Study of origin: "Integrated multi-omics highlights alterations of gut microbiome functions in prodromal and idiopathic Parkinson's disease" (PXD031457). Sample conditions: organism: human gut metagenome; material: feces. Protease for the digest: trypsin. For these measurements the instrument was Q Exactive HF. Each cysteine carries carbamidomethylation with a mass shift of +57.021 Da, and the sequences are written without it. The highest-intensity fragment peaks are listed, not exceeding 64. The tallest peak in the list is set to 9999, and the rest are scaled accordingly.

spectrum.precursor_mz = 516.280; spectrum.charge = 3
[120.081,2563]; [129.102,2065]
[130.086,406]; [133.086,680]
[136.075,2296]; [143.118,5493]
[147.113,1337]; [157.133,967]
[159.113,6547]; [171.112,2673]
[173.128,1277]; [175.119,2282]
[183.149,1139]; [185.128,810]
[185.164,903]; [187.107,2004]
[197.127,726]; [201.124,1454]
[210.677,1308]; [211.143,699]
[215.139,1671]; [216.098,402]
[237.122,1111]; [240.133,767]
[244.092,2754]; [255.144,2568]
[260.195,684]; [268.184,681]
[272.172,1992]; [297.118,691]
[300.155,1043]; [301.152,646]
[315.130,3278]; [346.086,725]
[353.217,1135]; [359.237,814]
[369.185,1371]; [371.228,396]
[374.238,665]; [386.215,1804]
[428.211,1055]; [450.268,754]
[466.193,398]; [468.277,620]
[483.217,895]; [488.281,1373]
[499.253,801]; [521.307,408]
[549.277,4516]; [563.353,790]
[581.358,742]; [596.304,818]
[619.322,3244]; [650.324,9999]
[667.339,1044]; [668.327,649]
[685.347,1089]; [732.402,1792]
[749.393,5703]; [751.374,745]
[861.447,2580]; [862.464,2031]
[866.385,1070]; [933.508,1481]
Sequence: SVNEALAIVTYNPR - high
Mods: none | Elemental formula: C68H111N19O22 | Calculated monoisotopic mass: 1545.8151 Da | Bonds covered: 10 of 13 | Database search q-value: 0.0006
What each peak is:
175.119,y1
272.172,y2
386.215,y3
549.277,y4
650.324,y5
749.393,y6
862.464,y7
933.508,y8
187.107,b2
301.152,b3
685.347,b7
255.144,y2-NH3
369.185,y3-NH3
483.217,b5-H2O
596.304,b6-H2O
667.339,b7-H2O
668.327,b7-NH3
159.113,a2
157.133,int(AL-CO)
173.128,int(VT-CO)
185.128,int(AL)
201.124,int(VT)
216.098,int(NE-CO)
244.092,int(NE)
297.118,int(NEA-H2O)
315.130,int(NEA)
428.211,int(NEAL)
136.075,immonium Y